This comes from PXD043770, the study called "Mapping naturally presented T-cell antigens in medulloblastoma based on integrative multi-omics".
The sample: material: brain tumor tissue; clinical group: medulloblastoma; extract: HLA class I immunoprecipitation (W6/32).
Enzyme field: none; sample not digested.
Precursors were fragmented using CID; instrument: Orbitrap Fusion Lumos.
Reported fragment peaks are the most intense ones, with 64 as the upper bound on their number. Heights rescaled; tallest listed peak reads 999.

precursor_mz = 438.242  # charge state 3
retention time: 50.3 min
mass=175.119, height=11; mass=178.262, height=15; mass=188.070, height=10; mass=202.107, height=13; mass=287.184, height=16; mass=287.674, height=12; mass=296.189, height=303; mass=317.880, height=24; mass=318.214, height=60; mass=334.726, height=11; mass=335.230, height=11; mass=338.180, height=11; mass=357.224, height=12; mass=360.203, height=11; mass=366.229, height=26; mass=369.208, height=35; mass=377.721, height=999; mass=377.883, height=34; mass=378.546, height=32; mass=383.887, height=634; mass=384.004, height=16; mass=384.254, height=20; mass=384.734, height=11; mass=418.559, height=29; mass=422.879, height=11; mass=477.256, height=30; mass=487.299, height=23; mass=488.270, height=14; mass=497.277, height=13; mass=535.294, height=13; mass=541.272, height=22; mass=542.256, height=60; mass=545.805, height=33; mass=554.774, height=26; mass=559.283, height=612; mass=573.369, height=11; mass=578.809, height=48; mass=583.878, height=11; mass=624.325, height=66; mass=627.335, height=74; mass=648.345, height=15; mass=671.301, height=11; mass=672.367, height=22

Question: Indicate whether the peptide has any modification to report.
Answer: No reportable modification.

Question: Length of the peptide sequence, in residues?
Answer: A total of 10 residues.

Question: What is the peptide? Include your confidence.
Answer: RSLSDLFRRY
Match probability: 99%

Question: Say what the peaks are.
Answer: [(377.721, "y5++"), (559.283, "b5+"), (624.325, "y4-NH3+"), (542.256, "b5-NH3+"), (578.809, "y9++"), (369.208, "y5-NH3++"), (477.256, "y3-NH3+"), (541.272, "b5-H2O+"), (672.367, "b6+"), (488.270, "b8++"), (535.294, "y8++"), (357.224, "b3+"), (338.180, "y2+")]

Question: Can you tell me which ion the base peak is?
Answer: The ion at m/z 377.721 is y5++, corresponding to the last 5 residues (LFRRY), charge 2+.

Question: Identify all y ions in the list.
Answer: y2, y5, y8 and y9.

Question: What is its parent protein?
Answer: Transforming acidic coiled-coil-containing protein 1 (TACC1, O75410), residues 686 to 695.